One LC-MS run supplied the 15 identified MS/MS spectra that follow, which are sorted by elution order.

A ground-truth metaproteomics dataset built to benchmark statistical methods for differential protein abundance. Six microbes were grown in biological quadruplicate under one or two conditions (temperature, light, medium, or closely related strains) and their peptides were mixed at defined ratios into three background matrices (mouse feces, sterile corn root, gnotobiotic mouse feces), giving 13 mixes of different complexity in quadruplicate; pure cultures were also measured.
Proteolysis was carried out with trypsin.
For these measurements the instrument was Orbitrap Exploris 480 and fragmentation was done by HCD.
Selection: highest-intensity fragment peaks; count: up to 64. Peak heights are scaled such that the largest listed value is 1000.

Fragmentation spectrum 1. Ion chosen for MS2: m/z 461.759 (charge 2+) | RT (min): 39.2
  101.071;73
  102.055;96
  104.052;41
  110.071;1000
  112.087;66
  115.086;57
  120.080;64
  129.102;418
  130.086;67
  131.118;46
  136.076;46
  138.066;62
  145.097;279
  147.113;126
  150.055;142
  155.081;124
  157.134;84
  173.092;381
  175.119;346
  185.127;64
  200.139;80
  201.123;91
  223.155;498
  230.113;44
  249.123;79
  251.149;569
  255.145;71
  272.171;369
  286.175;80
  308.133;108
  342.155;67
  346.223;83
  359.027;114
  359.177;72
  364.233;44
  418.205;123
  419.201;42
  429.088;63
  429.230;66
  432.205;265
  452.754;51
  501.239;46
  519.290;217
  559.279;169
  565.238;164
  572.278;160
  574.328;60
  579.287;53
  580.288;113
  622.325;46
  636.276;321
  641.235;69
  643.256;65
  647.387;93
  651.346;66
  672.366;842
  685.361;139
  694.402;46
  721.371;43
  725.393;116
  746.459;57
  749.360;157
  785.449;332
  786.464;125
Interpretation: HLLASEPR (0.99)
Monoisotopic mass: 921.5032 Da
Cleavages seen: 5 of 7
Measured neutral mass: 921.503 Da
Fragment assignments:
* 175.119 = y1
* 272.171 = y2
* 559.279 = y5
* 672.366 = y6
* 785.449 = y7
* 251.149 = b2
* 364.233 = b3
* 651.346 = b6
* 255.145 = y2-NH3
* 346.223 = b3-H2O
* 223.155 = a2
* 452.754 = precursor-H2O++
* 157.134 = internal-LA-CO
* 185.127 = internal-LA
* 102.055 = imm(E)
* 110.071 = imm(H)
* 112.087 = imm(R-NH3)

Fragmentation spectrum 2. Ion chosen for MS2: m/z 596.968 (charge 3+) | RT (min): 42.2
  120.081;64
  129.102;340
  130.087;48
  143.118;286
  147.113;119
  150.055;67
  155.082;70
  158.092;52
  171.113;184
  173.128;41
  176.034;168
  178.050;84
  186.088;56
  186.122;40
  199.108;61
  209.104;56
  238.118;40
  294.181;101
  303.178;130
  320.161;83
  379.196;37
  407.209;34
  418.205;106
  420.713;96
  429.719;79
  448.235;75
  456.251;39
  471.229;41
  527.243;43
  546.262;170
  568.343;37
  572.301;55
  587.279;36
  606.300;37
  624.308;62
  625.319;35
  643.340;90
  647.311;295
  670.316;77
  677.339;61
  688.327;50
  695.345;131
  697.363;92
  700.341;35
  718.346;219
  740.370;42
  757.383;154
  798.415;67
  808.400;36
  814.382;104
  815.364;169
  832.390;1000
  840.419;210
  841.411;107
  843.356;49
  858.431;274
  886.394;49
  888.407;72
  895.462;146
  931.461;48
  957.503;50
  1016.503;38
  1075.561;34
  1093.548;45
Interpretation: GIGKDTANTVNATQDAGR (0.99)
Monoisotopic mass: 1787.8762 Da
Cleavages seen: 11 of 17
Measured neutral mass: 1787.882 Da
Fragment assignments:
* 303.178 = y3
* 418.205 = y4
* 546.262 = y5
* 647.311 = y6
* 718.346 = y7
* 832.390 = y8
* 931.461 = y9
* 171.113 = b2
* 572.301 = b6
* 643.340 = b7
* 757.383 = b8
* 379.196 = b8++
* 858.431 = b9
* 429.719 = b9++
* 957.503 = b10
* 158.092 = y1-NH3
* 700.341 = y7-H2O
* 814.382 = y8-H2O
* 815.364 = y8-NH3
* 840.419 = b9-H2O
* 841.411 = b9-NH3
* 420.713 = b9-H2O++
* 677.339 = b14-H2O++
* 143.118 = a2
* 186.088 = internal-AN
* 186.122 = internal-GK
Apparently also in the isolation window: AHSLNTAPTPTGGPNQPK, 3+, precursor 596.64. Ions: y1 147.113, b2 209.104, b6 624.308, b7 695.345, y7 697.363, y8 798.415, y9 895.462

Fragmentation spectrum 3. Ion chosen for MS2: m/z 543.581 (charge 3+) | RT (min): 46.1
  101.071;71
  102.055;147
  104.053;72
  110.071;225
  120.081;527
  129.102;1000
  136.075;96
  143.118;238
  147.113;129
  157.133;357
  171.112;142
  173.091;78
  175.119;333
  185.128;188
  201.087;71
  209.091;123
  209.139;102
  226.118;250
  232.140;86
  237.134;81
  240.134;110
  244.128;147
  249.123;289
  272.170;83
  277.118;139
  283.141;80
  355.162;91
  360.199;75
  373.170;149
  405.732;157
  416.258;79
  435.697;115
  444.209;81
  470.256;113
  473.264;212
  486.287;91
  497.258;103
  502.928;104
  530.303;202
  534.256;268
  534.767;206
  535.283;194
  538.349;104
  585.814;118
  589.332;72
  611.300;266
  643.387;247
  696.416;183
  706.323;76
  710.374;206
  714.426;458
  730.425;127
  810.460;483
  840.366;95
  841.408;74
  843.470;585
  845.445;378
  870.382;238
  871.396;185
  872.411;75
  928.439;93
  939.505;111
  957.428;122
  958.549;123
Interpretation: ALEATDASPTNMHDR (0.90)
Monoisotopic mass: 1627.7260 Da
Cleavages seen: 4 of 14
Measured neutral mass: 1627.721 Da
Fragment assignments:
* 175.119 = y1
* 870.382 = y7
* 435.697 = y7++
* 957.428 = y8
* 185.128 = b2
* 157.133 = a2
* 102.055 = imm(E)
* 104.053 = imm(M)
* 110.071 = imm(H)
Apparently also in the isolation window: VAEKPGQLSSDESMVNAHNR, 4+, precursor 543.01. Ions: b2 171.112, y4 497.258, y5 611.300, y7 841.408, y8 928.439

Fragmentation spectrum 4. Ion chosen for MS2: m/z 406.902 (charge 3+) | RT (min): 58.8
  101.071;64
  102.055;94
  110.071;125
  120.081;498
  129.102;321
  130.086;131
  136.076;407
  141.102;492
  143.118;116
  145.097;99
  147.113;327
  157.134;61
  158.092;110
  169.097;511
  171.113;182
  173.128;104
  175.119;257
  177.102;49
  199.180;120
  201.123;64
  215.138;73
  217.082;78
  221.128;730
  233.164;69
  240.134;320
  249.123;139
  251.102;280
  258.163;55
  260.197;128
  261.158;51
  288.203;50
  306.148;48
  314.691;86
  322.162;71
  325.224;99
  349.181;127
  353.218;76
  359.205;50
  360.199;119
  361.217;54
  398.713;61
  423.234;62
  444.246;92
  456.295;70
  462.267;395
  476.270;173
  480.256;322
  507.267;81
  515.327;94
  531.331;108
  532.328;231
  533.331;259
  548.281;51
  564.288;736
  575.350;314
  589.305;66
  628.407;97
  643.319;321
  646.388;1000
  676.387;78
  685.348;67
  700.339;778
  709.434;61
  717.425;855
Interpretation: TDKVVSLSELK (0.90)
Monoisotopic mass: 1217.6867 Da
Cleavages seen: 6 of 10
Measured neutral mass: 1217.684 Da
Fragment assignments:
* 147.113 = y1
* 260.197 = y2
* 476.270 = y4
* 676.387 = y6
* 217.082 = b2
* 444.246 = b4
* 480.256 = b9++
* 129.102 = y1-H2O
* 130.086 = y1-NH3
* 102.055 = imm(E)

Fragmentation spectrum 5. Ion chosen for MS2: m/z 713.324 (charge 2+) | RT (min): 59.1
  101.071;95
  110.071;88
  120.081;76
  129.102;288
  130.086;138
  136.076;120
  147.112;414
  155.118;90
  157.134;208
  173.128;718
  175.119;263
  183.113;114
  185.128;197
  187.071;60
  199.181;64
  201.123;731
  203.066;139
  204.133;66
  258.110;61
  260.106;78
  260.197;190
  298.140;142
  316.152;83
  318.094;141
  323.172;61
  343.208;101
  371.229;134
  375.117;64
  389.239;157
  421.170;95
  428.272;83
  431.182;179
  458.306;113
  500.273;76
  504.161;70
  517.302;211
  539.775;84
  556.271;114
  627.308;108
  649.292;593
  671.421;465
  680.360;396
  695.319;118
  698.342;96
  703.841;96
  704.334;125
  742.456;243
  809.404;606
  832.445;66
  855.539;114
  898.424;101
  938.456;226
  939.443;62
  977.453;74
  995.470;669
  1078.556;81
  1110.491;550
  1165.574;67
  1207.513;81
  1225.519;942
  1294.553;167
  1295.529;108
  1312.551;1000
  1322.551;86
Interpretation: LSDDGEEYQELK (0.99)
Monoisotopic mass: 1424.6307 Da
Cleavages seen: 10 of 11
Measured neutral mass: 1424.633 Da
Fragment assignments:
* 147.112 = y1
* 260.197 = y2
* 389.239 = y3
* 517.302 = y4
* 680.360 = y5
* 809.404 = y6
* 995.470 = y8
* 1110.491 = y9
* 1225.519 = y10
* 1312.551 = y11
* 201.123 = b2
* 316.152 = b3
* 431.182 = b4
* 129.102 = y1-H2O
* 130.086 = y1-NH3
* 371.229 = y3-H2O
* 500.273 = y4-NH3
* 977.453 = y8-H2O
* 1207.513 = y10-H2O
* 1294.553 = y11-H2O
* 1295.529 = y11-NH3
* 183.113 = b2-H2O
* 298.140 = b3-H2O
* 173.128 = a2
* 187.071 = internal-GE
* 203.066 = internal-SD
* 258.110 = internal-QE
* 318.094 = internal-SDD
* 375.117 = internal-SDDG
* 421.170 = internal-EYQ
* 101.071 = imm(Q)
* 136.076 = imm(Y)

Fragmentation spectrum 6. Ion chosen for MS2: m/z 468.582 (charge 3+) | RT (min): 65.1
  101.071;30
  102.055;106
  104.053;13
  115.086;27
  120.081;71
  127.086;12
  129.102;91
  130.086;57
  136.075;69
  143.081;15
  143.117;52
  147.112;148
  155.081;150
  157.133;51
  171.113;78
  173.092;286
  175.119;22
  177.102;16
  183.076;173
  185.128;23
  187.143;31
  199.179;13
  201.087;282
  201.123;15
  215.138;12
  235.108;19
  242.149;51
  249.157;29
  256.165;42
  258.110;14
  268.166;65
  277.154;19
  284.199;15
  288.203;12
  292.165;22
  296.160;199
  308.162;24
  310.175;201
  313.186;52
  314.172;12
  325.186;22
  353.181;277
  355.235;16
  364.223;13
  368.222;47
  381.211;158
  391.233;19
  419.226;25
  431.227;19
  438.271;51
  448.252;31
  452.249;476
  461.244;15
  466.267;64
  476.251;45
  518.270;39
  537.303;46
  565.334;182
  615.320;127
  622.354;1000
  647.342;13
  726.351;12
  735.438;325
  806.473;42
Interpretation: AAIYLEQPGANTR (0.90)
Monoisotopic mass: 1402.7205 Da
Cleavages seen: 7 of 12
Measured neutral mass: 1402.724 Da
Fragment assignments:
* 175.119 = y1
* 461.244 = y4
* 518.270 = y5
* 615.320 = y6
* 308.162 = y6++
* 143.081 = b2
* 256.165 = b3
* 419.226 = b4
* 726.351 = y7-NH3
* 115.086 = a2
* 391.233 = a4
* 101.071 = imm(Q)
* 102.055 = imm(E)
* 136.075 = imm(Y)
Apparently also in the isolation window: EALGLAAYK, 2+, precursor 468.26. Ions: y1 147.112, b2 201.087, y2 310.175, b3 314.172, y3 381.211, y4 452.249, y5 565.334, y6 622.354, y7 735.438, y8 806.473

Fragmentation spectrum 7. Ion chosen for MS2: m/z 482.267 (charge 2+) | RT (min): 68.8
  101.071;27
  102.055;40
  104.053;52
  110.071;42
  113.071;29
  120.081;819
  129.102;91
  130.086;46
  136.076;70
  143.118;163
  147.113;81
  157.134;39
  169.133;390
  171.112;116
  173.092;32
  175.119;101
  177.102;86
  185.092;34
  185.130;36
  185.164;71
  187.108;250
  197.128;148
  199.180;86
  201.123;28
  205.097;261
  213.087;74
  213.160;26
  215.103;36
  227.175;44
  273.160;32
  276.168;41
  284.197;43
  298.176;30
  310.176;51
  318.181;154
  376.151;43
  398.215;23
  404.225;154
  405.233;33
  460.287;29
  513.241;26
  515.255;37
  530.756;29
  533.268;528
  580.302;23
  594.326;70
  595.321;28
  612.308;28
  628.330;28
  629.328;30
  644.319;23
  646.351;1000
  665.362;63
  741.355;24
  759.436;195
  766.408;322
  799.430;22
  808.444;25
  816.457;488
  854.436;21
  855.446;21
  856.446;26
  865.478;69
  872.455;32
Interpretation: FGILEQTR (0.99)
Monoisotopic mass: 962.5185 Da
Cleavages seen: 7 of 7
Measured neutral mass: 962.519 Da
Fragment assignments:
* 175.119 = y1
* 276.168 = y2
* 404.225 = y3
* 533.268 = y4
* 646.351 = y5
* 759.436 = y6
* 816.457 = y7
* 205.097 = b2
* 318.181 = b3
* 515.255 = y4-H2O
* 629.328 = y5-NH3
* 799.430 = y7-NH3
* 177.102 = a2
* 143.118 = internal-GI-CO
* 171.112 = internal-GI
* 199.180 = internal-IL-CO
* 227.175 = internal-IL
* 284.197 = internal-GIL
* 101.071 = imm(Q)
* 102.055 = imm(E)
* 120.081 = imm(F)
Apparently also in the isolation window: DVPDYIEVDHNK, 3+, precursor 481.90. Ions: y1 147.113, b2 215.103, y3 398.215, y4 513.241, y5 612.308, y6 741.355, y7 854.436

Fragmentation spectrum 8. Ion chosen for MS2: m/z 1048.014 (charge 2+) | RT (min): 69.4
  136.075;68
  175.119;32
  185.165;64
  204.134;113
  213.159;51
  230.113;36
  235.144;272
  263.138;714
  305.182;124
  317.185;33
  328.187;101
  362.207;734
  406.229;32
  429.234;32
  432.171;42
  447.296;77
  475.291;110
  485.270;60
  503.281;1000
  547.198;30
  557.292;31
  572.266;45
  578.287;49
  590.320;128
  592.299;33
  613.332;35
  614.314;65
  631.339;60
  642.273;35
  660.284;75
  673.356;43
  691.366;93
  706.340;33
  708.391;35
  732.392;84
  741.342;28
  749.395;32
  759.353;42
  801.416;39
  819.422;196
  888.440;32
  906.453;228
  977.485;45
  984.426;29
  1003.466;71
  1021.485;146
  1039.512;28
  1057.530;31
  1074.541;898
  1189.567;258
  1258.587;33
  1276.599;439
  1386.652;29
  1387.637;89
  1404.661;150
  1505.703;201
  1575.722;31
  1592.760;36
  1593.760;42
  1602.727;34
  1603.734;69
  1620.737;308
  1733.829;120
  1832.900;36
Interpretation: YVVIDTQSDPASSTQPTTGK (0.99)
Monoisotopic mass: 2094.0117 Da
Cleavages seen: 17 of 19
Measured neutral mass: 2094.013 Da
Fragment assignments:
* 204.134 = y2
* 305.182 = y3
* 406.229 = y4
* 503.281 = y5
* 631.339 = y6
* 732.392 = y7
* 977.485 = y10
* 1074.541 = y11
* 1404.661 = y14
* 1505.703 = y15
* 1620.737 = y16
* 1733.829 = y17
* 1832.900 = y18
* 263.138 = b2
* 362.207 = b3
* 475.291 = b4
* 590.320 = b5
* 691.366 = b6
* 819.422 = b7
* 906.453 = b8
* 1021.485 = b9
* 1189.567 = b11
* 1276.599 = b12
* 1592.760 = b15
* 485.270 = y5-H2O
* 613.332 = y6-H2O
* 614.314 = y6-NH3
* 1386.652 = y14-H2O
* 1387.637 = y14-NH3
* 1602.727 = y16-H2O
* 673.356 = b6-H2O
* 801.416 = b7-H2O
* 888.440 = b8-H2O
* 1003.466 = b9-H2O
* 1258.587 = b12-H2O
* 1575.722 = b15-NH3
* 235.144 = a2
* 447.296 = a4
* 1039.512 = precursor-NH3++
* 185.165 = internal-VI-CO
* 213.159 = internal-VI
* 230.113 = internal-TQ
* 328.187 = internal-VID
* 429.234 = internal-VIDT
* 432.171 = internal-DTQS
* 572.266 = internal-PASSTQ
* 136.075 = imm(Y)
* 1593.760 = b15 isotope

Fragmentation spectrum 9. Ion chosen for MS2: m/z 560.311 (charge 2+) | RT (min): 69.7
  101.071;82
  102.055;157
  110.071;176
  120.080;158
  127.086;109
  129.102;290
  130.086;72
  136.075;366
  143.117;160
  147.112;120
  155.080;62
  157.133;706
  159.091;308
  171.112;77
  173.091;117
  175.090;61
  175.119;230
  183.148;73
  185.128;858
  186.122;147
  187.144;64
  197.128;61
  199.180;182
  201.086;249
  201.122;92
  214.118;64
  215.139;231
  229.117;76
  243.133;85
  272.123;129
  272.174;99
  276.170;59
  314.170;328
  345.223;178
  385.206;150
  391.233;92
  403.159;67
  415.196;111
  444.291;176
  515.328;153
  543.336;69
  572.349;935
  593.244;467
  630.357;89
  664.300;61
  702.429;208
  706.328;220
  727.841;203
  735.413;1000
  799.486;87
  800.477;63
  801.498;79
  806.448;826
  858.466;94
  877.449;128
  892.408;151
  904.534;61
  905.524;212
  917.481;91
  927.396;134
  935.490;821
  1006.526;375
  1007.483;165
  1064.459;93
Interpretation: LAEAYGAVGLR (0.99)
Monoisotopic mass: 1118.6084 Da
Cleavages seen: 9 of 10
Measured neutral mass: 1118.607 Da
Fragment assignments:
* 175.119 = y1
* 345.223 = y3
* 444.291 = y4
* 515.328 = y5
* 572.349 = y6
* 735.413 = y7
* 806.448 = y8
* 935.490 = y9
* 1006.526 = y10
* 185.128 = b2
* 314.170 = b3
* 385.206 = b4
* 917.481 = y9-H2O
* 157.133 = a2
* 143.117 = internal-AV-CO
* 171.112 = internal-AV
* 173.091 = internal-AE-CO
* 201.086 = internal-AE
* 272.123 = internal-AEA
* 102.055 = imm(E)
* 136.075 = imm(Y)
Apparently also in the isolation window: IDWIGNSC(cam)R, 2+, precursor 560.76. Ions: b2 229.117, b3 415.196, y5 593.244, y6 706.328, y7 892.408

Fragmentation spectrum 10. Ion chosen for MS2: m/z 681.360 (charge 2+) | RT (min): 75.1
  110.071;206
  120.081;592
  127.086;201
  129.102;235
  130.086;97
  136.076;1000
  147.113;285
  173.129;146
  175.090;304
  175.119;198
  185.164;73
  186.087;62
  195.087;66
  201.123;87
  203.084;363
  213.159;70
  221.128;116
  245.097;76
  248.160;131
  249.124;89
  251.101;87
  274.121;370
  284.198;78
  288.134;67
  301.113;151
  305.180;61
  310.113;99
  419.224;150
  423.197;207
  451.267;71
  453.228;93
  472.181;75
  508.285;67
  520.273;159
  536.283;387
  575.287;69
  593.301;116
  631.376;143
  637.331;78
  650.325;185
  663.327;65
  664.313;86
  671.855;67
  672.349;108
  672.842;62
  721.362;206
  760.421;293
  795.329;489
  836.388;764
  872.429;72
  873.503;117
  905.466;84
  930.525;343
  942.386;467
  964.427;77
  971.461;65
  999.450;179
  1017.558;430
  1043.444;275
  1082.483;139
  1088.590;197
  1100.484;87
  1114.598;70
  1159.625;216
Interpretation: AMAASGIEGNLSIK (0.99)
Monoisotopic mass: 1360.7021 Da
Cleavages seen: 8 of 13
Measured neutral mass: 1360.705 Da
Fragment assignments:
* 147.113 = y1
* 631.376 = y6
* 760.421 = y7
* 873.503 = y8
* 930.525 = y9
* 1017.558 = y10
* 1088.590 = y11
* 1159.625 = y12
* 203.084 = b2
* 274.121 = b3
* 129.102 = y1-H2O
* 130.086 = y1-NH3
* 536.283 = y11-NH3++
* 637.331 = y13-NH3++
* 175.090 = a2
* 672.349 = precursor-H2O++
* 672.842 = precursor-NH3++
* 301.113 = internal-EGN
Apparently also in the isolation window: HGDLIGGADYTFDC(cam)TGNTK, 3+, precursor 681.30. Ions: b2 195.087, y2 248.160, b3 310.113, y4 419.224, b4 423.197, y5 520.273, b6 593.301, b7 650.325, b8 721.362, y7 795.329, b9 836.388, b10 999.450, y9 1043.444

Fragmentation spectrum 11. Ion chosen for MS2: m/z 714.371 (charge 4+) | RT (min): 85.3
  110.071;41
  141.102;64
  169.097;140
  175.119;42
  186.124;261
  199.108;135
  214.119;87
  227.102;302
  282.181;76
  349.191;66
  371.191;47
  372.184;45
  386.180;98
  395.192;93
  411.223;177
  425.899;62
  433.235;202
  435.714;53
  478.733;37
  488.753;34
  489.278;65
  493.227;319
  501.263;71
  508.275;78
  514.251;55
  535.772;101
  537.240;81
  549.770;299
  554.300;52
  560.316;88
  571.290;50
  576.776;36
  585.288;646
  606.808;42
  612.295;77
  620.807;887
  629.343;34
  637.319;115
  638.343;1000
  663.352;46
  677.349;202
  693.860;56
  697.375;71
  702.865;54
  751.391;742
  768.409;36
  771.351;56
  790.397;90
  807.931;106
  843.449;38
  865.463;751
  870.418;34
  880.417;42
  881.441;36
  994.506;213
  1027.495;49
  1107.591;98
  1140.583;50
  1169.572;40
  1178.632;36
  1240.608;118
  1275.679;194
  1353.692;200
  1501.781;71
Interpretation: NVGHEPHVDLAALPEPALEPAHAGSGIR (0.99)
Monoisotopic mass: 2853.4522 Da
Cleavages seen: 20 of 27
Measured neutral mass: 2853.455 Da
Fragment assignments:
* 175.119 = y1
* 489.278 = y5
* 560.316 = y6
* 697.375 = y7
* 349.191 = y7++
* 768.409 = y8
* 865.463 = y9
* 433.235 = y9++
* 994.506 = y10
* 1107.591 = y11
* 554.300 = y11++
* 1178.632 = y12
* 1275.679 = y13
* 638.343 = y13++
* 425.899 = y13+++
* 702.865 = y14++
* 1501.781 = y15
* 751.391 = y15++
* 501.263 = y15+++
* 807.931 = y16++
* 843.449 = y17++
* 214.119 = b2
* 537.240 = b5
* 771.351 = b7
* 386.180 = b7++
* 870.418 = b8
* 435.714 = b8++
* 493.227 = b9++
* 549.770 = b10++
* 1169.572 = b11
* 585.288 = b11++
* 1240.608 = b12
* 620.807 = b12++
* 1353.692 = b13
* 677.349 = b13++
* 790.397 = b15++
* 488.753 = y10-H2O++
* 629.343 = y13-H2O++
* 693.860 = y14-H2O++
* 576.776 = b11-NH3++
* 612.295 = b12-NH3++
* 186.124 = a2
* 141.102 = internal-PA-CO
* 169.097 = internal-PA
* 199.108 = internal-EP-CO
* 227.102 = internal-EP
* 282.181 = internal-ALP
* 371.191 = internal-DLAA
* 395.192 = internal-PEPA
* 411.223 = internal-ALPE
* 508.275 = internal-PEPAL
* 637.319 = internal-PEPALE
* 110.071 = imm(H)

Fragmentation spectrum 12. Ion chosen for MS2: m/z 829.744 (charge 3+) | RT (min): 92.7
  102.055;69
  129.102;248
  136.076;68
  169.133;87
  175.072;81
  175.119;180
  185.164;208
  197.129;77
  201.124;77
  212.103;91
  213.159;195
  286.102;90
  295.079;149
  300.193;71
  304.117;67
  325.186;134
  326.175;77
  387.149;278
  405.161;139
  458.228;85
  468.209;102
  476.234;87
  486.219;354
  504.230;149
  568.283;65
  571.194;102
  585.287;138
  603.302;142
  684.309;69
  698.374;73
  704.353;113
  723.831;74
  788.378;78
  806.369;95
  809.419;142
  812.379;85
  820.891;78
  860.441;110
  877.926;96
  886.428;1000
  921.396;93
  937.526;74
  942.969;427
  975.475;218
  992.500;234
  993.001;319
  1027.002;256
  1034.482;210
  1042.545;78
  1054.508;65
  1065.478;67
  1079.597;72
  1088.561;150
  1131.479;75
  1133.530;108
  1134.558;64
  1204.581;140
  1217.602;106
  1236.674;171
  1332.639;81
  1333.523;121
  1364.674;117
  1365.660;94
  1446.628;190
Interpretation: SSETVVLPVENGAAVLDSDKDADR (0.99)
Monoisotopic mass: 2486.2136 Da
Cleavages seen: 15 of 23
Measured neutral mass: 2486.210 Da
Fragment assignments:
* 175.119 = y1
* 806.369 = y7
* 921.396 = y8
* 1034.482 = y9
* 1133.530 = y10
* 1204.581 = y11
* 1332.639 = y13
* 723.831 = y14++
* 788.378 = y15++
* 886.428 = y17++
* 942.969 = y18++
* 992.500 = y19++
* 175.072 = b2
* 304.117 = b3
* 405.161 = b4
* 504.230 = b5
* 603.302 = b6
* 877.926 = y17-NH3++
* 286.102 = b3-H2O
* 387.149 = b4-H2O
* 486.219 = b5-H2O
* 585.287 = b6-H2O
* 698.374 = b7-H2O
* 476.234 = a5
* 169.133 = internal-PV-CO
* 185.164 = internal-VL-CO
* 197.129 = internal-PV
* 201.124 = internal-TV
* 213.159 = internal-VL
* 300.193 = internal-TVV
* 102.055 = imm(E)
* 993.001 = y19++ isotope

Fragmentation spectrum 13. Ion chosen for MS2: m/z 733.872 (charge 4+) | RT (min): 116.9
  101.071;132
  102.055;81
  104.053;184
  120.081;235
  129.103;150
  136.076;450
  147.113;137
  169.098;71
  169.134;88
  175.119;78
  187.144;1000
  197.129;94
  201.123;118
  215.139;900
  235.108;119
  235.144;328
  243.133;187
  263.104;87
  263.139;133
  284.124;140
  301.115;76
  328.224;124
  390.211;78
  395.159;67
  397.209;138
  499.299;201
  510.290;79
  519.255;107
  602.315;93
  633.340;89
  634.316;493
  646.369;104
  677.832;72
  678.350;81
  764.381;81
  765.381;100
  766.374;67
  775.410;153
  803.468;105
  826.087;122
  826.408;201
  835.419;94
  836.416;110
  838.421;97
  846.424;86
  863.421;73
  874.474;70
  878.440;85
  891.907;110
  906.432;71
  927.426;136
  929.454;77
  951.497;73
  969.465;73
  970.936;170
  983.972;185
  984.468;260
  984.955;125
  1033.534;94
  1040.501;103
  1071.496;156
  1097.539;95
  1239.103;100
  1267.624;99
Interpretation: TLIEPADLIIAHNAGFDRPFC(cam)EAFSK (0.90)
Monoisotopic mass: 2931.4589 Da
Cleavages seen: 8 of 25
Measured neutral mass: 2931.459 Da
Fragment assignments:
* 147.113 = y1
* 891.907 = y15++
* 927.426 = y16++
* 983.972 = y17++
* 1040.501 = y18++
* 826.087 = y22+++
* 215.139 = b2
* 328.224 = b3
* 929.454 = b25+++
* 129.103 = y1-H2O
* 197.129 = b2-H2O
* 1267.624 = b23-H2O++
* 187.144 = a2
* 284.124 = internal-PAD
* 397.209 = internal-PADL
* 510.290 = internal-PADLI
* 102.055 = imm(E)
* 120.081 = imm(F)
* 984.468 = y17++ isotope

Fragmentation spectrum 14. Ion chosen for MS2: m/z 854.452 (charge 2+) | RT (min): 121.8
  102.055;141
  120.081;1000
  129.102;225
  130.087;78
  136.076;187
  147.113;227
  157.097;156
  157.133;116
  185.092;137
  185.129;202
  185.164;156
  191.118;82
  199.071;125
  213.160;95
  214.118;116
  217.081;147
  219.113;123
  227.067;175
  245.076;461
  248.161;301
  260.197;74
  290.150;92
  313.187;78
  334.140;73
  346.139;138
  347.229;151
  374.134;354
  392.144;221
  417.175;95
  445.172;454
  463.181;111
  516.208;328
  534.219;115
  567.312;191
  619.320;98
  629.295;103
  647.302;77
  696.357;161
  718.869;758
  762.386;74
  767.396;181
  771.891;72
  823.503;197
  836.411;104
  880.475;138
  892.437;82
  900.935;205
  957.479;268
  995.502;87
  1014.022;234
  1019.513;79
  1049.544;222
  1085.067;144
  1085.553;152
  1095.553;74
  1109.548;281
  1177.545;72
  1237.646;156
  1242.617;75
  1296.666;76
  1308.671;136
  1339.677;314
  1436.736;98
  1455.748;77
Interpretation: ALSPPFDDYTDLLLK (0.90)
Monoisotopic mass: 1706.8767 Da
Cleavages seen: 7 of 14
Measured neutral mass: 1706.889 Da
Fragment assignments:
* 147.113 = y1
* 260.197 = y2
* 1095.553 = y9
* 1242.617 = y10
* 1339.677 = y11
* 1436.736 = y12
* 718.869 = y12++
* 762.386 = y13++
* 185.129 = b2
* 129.102 = y1-H2O
* 130.087 = y1-NH3
* 157.133 = a2
* 120.081 = imm(F)
* 136.076 = imm(Y)
Apparently also in the isolation window: EDFAALLEESFAKNDLAEGYVTK, 3+, precursor 854.09. Ions: b2 245.076, y2 248.161, y3 347.229, b3 392.144, b4 463.181, b5 534.219, y5 567.312, b6 647.302, y6 696.357, y7 767.396, y8 880.475, y9 995.502, y10 1109.548, y11 1237.646, y12 1308.671, y13 1455.748

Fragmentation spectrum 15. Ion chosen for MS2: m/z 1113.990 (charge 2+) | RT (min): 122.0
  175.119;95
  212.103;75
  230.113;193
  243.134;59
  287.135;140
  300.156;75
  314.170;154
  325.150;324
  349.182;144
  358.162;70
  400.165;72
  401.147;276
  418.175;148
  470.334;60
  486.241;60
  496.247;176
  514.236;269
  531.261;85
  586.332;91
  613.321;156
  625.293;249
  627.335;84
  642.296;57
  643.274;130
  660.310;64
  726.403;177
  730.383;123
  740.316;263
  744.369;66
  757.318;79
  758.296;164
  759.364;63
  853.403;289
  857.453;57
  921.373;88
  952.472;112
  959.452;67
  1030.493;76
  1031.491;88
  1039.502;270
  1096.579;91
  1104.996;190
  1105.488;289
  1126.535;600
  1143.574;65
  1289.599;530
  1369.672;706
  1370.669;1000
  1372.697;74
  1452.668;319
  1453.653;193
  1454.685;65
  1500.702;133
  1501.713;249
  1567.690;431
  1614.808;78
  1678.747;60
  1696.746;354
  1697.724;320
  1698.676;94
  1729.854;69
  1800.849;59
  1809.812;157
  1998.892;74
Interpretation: QTGMLEDYYSSVLDEFSSR (0.99)
Monoisotopic mass: 2225.9787 Da
Cleavages seen: 16 of 18
Measured neutral mass: 2225.965 Da
Fragment assignments:
* 175.119 = y1
* 349.182 = y3
* 496.247 = y4
* 625.293 = y5
* 740.316 = y6
* 853.403 = y7
* 952.472 = y8
* 1039.502 = y9
* 1126.535 = y10
* 1289.599 = y11
* 1452.668 = y12
* 1567.690 = y13
* 1696.746 = y14
* 1809.812 = y15
* 230.113 = b2
* 287.135 = b3
* 418.175 = b4
* 531.261 = b5
* 212.103 = b2-H2O
* 400.165 = b4-H2O
* 401.147 = b4-NH3
* 514.236 = b5-NH3
* 642.296 = b6-H2O
* 643.274 = b6-NH3
* 757.318 = b7-H2O
* 758.296 = b7-NH3
* 921.373 = b8-NH3
* 1104.996 = precursor-H2O++
* 1105.488 = precursor-NH3++
* 243.134 = internal-LE
* 358.162 = internal-LED
Apparently also in the isolation window: VVDIADLMPELANDGSPNSLR, 2+, precursor 1113.56. Ions: b3 314.170, y5 586.332, b6 613.321, b7 726.403, y7 730.383, y9 959.452, y10 1030.493, y11 1143.574, y13 1369.672, y14 1500.702